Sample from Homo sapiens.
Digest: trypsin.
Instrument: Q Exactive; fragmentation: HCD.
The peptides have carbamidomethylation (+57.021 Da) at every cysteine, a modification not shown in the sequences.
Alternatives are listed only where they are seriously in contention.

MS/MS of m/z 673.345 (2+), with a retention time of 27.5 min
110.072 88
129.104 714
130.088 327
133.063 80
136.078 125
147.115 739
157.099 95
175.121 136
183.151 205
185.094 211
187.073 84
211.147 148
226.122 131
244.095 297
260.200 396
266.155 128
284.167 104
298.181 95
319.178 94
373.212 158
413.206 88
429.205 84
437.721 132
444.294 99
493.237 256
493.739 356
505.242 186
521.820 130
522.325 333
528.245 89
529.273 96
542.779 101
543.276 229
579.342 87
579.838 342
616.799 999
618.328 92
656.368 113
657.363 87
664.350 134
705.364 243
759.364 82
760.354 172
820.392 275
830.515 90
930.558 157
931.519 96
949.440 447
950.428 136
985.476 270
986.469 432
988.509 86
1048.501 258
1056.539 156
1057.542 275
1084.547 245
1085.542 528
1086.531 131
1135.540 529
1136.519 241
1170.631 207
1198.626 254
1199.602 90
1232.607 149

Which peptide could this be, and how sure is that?
IPSVEDSLGEGSR
Probability correct: 99%

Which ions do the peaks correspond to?
175.121 -> y1+, 183.151 -> a2+, 211.147 -> b2+, 244.095 -> GEG internal, 266.155 -> PSV-H2O internal, 284.167 -> PSV internal, 298.181 -> b3+, 319.178 -> y3+, 413.206 -> PSVE internal, 505.242 -> y5+, 616.799 -> y12++, 618.328 -> y6+, 705.364 -> y7+, 820.392 -> y8+, 949.440 -> y9+, 1048.501 -> y10+, 1135.540 -> y11+